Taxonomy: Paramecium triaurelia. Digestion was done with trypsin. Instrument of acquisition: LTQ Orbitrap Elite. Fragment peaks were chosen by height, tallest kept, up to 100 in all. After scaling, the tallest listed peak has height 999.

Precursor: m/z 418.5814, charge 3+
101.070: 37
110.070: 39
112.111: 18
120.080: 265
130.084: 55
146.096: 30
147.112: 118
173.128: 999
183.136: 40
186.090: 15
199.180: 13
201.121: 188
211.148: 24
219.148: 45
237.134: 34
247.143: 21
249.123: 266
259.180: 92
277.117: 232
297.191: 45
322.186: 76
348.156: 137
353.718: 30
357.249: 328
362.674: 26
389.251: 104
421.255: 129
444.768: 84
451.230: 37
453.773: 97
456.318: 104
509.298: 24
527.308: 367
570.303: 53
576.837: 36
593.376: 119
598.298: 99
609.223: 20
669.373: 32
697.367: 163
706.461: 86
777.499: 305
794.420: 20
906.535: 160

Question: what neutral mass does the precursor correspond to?
1252.722 Da, the result of (m/z minus 1.00728) times 3.

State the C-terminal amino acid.
K = lysine.

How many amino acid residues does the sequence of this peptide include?
The peptide has 11 residues.

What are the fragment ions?
y1	147.112
y3	357.249
y4	456.318
y5	593.376
y5^2+	297.191
y6	706.461
y7	777.499
y7^2+	389.251
y8	906.535
y8^2+	453.773
y9^2+	527.308
y10^2+	576.837
b2	201.121
y1-NH3	130.084
y8-H2O^2+	444.768
a2	173.128
VF-CO internal	219.148
HV internal	237.134
VF internal	247.143
FE-CO internal	249.123
FE internal	277.117
ALH internal	322.186
FEA internal	348.156
ALHV internal	421.255
EALH internal	451.230
imm(H)	110.070
imm(F)	120.080

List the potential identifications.
- TVFEALHVPIK | almost certain, 99%